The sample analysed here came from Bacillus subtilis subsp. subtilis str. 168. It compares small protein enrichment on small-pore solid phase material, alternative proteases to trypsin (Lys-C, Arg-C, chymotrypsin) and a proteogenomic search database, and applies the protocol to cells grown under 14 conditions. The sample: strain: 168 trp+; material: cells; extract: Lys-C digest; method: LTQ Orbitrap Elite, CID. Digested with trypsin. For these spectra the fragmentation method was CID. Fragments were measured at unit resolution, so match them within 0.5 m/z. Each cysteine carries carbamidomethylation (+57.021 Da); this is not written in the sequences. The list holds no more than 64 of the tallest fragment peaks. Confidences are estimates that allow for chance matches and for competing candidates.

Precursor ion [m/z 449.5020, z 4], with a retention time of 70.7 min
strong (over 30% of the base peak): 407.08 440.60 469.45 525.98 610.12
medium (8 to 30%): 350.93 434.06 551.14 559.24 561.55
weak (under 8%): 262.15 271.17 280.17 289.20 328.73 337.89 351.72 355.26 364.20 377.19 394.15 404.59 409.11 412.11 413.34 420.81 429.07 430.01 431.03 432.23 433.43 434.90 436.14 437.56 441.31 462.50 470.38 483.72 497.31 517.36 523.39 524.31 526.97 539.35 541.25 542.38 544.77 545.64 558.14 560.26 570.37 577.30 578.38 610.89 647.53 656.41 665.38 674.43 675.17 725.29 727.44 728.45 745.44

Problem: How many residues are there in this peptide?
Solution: Its length is 16 residues.

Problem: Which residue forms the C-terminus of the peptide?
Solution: Lysine, symbol K.

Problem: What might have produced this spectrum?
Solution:
- SGTTTEPAIAFRIFRK | 99%

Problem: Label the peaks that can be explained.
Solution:
y(8)^3	350.93
y(10)^3	407.08
y(6)^2	434.06
y(7)^2	469.45
y(8)^2	525.98
y(14)^3	551.14
b(6)-18	559.24
b(6)-18 iso1	560.26
y(9)^2	561.55
b(6)	577.30
b(6) iso1	578.38
y(10)^2	610.12